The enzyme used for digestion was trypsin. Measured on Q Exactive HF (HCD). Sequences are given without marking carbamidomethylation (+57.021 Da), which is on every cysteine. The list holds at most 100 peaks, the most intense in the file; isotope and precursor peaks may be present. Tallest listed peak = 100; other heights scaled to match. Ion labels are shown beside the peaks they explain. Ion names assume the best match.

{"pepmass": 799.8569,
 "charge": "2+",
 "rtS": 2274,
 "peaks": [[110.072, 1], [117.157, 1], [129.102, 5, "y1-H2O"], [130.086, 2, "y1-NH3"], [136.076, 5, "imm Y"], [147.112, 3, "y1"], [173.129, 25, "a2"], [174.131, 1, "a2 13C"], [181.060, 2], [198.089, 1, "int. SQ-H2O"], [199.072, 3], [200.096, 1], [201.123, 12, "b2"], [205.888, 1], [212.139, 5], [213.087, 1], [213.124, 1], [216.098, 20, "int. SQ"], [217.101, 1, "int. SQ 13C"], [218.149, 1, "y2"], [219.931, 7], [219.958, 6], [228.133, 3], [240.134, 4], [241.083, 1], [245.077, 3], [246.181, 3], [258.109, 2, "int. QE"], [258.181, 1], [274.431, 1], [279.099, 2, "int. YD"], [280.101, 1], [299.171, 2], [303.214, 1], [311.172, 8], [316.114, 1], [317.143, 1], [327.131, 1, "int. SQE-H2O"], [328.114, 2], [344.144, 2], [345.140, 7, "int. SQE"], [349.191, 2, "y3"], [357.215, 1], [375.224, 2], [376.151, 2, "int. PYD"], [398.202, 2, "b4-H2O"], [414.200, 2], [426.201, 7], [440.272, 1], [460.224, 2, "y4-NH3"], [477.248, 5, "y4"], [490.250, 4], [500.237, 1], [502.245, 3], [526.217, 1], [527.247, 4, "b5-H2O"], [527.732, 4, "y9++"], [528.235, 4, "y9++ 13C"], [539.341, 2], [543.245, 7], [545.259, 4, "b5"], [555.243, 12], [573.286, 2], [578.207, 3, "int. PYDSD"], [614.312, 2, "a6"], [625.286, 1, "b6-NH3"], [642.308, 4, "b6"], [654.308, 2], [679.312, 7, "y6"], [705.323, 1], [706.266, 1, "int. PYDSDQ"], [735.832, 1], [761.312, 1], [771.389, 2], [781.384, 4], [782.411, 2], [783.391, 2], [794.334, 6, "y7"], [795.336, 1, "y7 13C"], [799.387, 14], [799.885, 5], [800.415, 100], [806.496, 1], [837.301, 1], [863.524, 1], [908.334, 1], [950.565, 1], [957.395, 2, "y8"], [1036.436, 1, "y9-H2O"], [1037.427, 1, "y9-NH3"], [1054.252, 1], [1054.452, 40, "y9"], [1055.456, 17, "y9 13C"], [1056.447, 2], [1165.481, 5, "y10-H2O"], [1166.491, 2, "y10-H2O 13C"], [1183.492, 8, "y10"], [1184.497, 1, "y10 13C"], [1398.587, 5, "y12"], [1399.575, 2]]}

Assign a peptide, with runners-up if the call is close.
#1 TVSQEPYDSDQMAK, almost certain, 99%

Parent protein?
Vesicle-fusing ATPase 1 (comt, P46461), residues 106 to 119.

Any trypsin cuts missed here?
There are none.

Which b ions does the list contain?
b2, b5 and b6.

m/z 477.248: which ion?
m/z 477.248 represents y4, namely the last 4 residues (QMAK), charge 1+.